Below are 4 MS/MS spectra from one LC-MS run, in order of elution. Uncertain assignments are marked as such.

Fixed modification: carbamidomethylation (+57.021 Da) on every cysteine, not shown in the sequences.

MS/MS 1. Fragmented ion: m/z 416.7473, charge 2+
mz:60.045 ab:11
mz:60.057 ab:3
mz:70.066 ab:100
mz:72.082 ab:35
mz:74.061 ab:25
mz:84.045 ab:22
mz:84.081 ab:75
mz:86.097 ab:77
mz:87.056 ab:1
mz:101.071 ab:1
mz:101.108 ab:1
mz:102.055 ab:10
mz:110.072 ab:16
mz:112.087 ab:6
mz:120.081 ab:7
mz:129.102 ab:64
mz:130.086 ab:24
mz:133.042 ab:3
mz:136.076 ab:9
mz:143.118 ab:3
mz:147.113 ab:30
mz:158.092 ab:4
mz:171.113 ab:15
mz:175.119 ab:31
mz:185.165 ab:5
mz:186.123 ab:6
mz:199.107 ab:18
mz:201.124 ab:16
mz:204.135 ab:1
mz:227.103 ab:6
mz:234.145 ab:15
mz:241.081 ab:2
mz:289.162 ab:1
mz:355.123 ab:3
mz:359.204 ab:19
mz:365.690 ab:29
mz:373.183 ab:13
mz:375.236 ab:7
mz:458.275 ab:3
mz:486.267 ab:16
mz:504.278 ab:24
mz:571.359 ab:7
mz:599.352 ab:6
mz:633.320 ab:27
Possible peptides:
- RSEILSK	70%
Observed mass: 831.480 Da
Annotation:
mz:60.045 ab:11 S immonium
mz:60.057 ab:3 none
mz:70.066 ab:100 none
mz:72.082 ab:35 none
mz:74.061 ab:25 none
mz:84.045 ab:22 E-H2O immonium
mz:84.081 ab:75 K-NH3 immonium
mz:86.097 ab:77 L/I immonium
mz:87.056 ab:1 none
mz:101.071 ab:1 none
mz:101.108 ab:1 K immonium
mz:102.055 ab:10 E immonium
mz:110.072 ab:16 none
mz:112.087 ab:6 R-NH3 immonium
mz:120.081 ab:7 none
mz:129.102 ab:64 y1-H2O
mz:130.086 ab:24 y1-NH3
mz:133.042 ab:3 none
mz:136.076 ab:9 none
mz:143.118 ab:3 none
mz:147.113 ab:30 y1
mz:158.092 ab:4 none
mz:171.113 ab:15 none
mz:175.119 ab:31 none
mz:185.165 ab:5 none
mz:186.123 ab:6 none
mz:199.107 ab:18 none
mz:201.124 ab:16 none
mz:204.135 ab:1 none
mz:227.103 ab:6 none
mz:234.145 ab:15 y2
mz:241.081 ab:2 none
mz:289.162 ab:1 none
mz:355.123 ab:3 none
mz:359.204 ab:19 none
mz:365.690 ab:29 none
mz:373.183 ab:13 b3
mz:375.236 ab:7 none
mz:458.275 ab:3 a4
mz:486.267 ab:16 b4
mz:504.278 ab:24 none
mz:571.359 ab:7 a5
mz:599.352 ab:6 b5
mz:633.320 ab:27 none

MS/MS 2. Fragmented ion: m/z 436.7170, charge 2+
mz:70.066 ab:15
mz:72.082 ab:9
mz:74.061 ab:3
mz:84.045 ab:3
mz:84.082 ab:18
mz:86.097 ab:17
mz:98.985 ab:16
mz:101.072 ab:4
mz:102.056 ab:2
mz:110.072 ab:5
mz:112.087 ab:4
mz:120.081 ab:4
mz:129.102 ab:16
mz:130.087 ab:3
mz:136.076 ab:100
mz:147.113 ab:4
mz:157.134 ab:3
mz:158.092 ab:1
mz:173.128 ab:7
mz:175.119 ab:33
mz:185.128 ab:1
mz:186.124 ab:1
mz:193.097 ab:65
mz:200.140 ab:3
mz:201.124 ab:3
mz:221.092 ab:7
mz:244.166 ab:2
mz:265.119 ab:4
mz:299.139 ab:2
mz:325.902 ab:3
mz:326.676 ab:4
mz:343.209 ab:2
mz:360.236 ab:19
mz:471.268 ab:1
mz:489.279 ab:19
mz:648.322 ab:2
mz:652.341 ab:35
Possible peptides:
- GYYEGKR	70%
Observed mass: 871.419 Da
Annotation:
mz:70.066 ab:15 none
mz:72.082 ab:9 none
mz:74.061 ab:3 none
mz:84.045 ab:3 E-H2O immonium
mz:84.082 ab:18 K-NH3 immonium
mz:86.097 ab:17 none
mz:98.985 ab:16 none
mz:101.072 ab:4 none
mz:102.056 ab:2 E immonium
mz:110.072 ab:5 none
mz:112.087 ab:4 R-NH3 immonium
mz:120.081 ab:4 none
mz:129.102 ab:16 none
mz:130.087 ab:3 none
mz:136.076 ab:100 Y immonium
mz:147.113 ab:4 none
mz:157.134 ab:3 none
mz:158.092 ab:1 y1-NH3
mz:173.128 ab:7 none
mz:175.119 ab:33 y1
mz:185.128 ab:1 none
mz:186.124 ab:1 GK internal
mz:193.097 ab:65 a2
mz:200.140 ab:3 none
mz:201.124 ab:3 none
mz:221.092 ab:7 b2
mz:244.166 ab:2 none
mz:265.119 ab:4 none
mz:299.139 ab:2 none
mz:325.902 ab:3 none
mz:326.676 ab:4 y5^2+
mz:343.209 ab:2 y3-NH3
mz:360.236 ab:19 y3
mz:471.268 ab:1 y4-H2O
mz:489.279 ab:19 y4
mz:648.322 ab:2 none
mz:652.341 ab:35 y5

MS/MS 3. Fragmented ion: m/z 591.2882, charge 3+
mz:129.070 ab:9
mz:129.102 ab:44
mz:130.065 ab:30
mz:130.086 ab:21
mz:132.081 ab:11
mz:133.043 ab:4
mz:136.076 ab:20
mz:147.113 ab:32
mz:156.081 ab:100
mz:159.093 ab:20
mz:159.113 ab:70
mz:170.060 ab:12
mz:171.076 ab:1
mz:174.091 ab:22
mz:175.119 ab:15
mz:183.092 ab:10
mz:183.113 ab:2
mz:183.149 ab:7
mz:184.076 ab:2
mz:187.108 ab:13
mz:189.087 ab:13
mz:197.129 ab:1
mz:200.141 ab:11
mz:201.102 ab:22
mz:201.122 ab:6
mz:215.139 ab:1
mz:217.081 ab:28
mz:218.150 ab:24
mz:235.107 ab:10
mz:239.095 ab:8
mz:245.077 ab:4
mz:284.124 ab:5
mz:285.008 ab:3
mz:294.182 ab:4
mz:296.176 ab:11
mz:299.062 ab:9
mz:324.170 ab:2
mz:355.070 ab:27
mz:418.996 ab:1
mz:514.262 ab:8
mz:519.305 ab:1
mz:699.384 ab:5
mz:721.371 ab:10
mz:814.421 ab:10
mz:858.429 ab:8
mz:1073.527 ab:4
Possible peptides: no peptide assigned
Observed mass: 1770.843 Da

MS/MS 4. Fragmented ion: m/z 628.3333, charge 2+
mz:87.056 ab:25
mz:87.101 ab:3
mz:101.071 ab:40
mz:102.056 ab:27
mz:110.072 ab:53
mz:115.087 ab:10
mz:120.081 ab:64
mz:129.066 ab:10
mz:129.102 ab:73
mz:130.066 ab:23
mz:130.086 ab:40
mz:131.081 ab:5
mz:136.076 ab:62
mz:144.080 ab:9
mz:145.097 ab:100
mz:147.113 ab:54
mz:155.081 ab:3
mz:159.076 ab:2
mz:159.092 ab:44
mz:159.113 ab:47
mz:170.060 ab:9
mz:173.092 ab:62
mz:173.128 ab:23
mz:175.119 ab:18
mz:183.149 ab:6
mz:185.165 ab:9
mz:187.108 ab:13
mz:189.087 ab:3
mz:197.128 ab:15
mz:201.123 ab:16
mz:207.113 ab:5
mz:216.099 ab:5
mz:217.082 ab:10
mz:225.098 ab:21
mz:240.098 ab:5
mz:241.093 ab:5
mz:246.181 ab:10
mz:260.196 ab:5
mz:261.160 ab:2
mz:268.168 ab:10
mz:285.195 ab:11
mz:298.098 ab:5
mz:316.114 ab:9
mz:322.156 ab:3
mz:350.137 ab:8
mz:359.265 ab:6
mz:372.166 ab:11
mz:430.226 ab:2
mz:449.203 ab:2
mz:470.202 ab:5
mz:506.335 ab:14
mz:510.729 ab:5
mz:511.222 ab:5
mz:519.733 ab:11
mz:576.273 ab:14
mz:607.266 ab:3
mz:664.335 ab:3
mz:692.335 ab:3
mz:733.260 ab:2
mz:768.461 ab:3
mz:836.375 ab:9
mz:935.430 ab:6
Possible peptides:
- TAEDAYVFLVK	80%
Observed mass: 1254.652 Da
Annotation:
mz:87.056 ab:25 none
mz:87.101 ab:3 none
mz:101.071 ab:40 none
mz:102.056 ab:27 E immonium
mz:110.072 ab:53 none
mz:115.087 ab:10 none
mz:120.081 ab:64 F immonium
mz:129.066 ab:10 none
mz:129.102 ab:73 y1-H2O
mz:130.066 ab:23 none
mz:130.086 ab:40 y1-NH3
mz:131.081 ab:5 none
mz:136.076 ab:62 Y immonium
mz:144.080 ab:9 none
mz:145.097 ab:100 a2
mz:147.113 ab:54 y1
mz:155.081 ab:3 b2-H2O
mz:159.076 ab:2 none
mz:159.092 ab:44 none
mz:159.113 ab:47 none
mz:170.060 ab:9 none
mz:173.092 ab:62 b2
mz:173.128 ab:23 none
mz:175.119 ab:18 none
mz:183.149 ab:6 none
mz:185.165 ab:9 none
mz:187.108 ab:13 none
mz:189.087 ab:3 none
mz:197.128 ab:15 none
mz:201.123 ab:16 none
mz:207.113 ab:5 none
mz:216.099 ab:5 none
mz:217.082 ab:10 none
mz:225.098 ab:21 none
mz:240.098 ab:5 none
mz:241.093 ab:5 none
mz:246.181 ab:10 y2
mz:260.196 ab:5 none
mz:261.160 ab:2 none
mz:268.168 ab:10 none
mz:285.195 ab:11 none
mz:298.098 ab:5 none
mz:316.114 ab:9 AED internal
mz:322.156 ab:3 none
mz:350.137 ab:8 DAY internal
mz:359.265 ab:6 y3
mz:372.166 ab:11 none
mz:430.226 ab:2 none
mz:449.203 ab:2 DAYV internal
mz:470.202 ab:5 none
mz:506.335 ab:14 y4
mz:510.729 ab:5 none
mz:511.222 ab:5 none
mz:519.733 ab:11 none
mz:576.273 ab:14 none
mz:607.266 ab:3 none
mz:664.335 ab:3 none
mz:692.335 ab:3 none
mz:733.260 ab:2 none
mz:768.461 ab:3 y6
mz:836.375 ab:9 none
mz:935.430 ab:6 none

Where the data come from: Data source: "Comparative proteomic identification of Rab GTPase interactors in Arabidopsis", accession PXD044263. Species: Arabidopsis thaliana. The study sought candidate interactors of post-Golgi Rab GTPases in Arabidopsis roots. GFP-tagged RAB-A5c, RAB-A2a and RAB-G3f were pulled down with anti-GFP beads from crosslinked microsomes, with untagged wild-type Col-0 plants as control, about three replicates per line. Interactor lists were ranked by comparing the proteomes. Liquid-grown seedling roots treated with NAA; DTSSP crosslinking, microsome solubilisation in CHAPS, anti-GFP magnetic bead co-IP; short SDS-PAGE, in-gel trypsin digestion; C18 nanoLC 60 min gradient, Q Exactive HF, top-12 HCD. Experimental condition: strain: Col-0; material: roots; treatment: naphthyl acetic acid; dose: 5 µM; time: 3 days after treatment (17 days growth); medium: 0.3x Murashige and Skoog, 1% sucrose, liquid; extract: anti-GFP co-immunoprecipitation of crosslinked microsomes. Enzymatic digestion was performed using trypsin.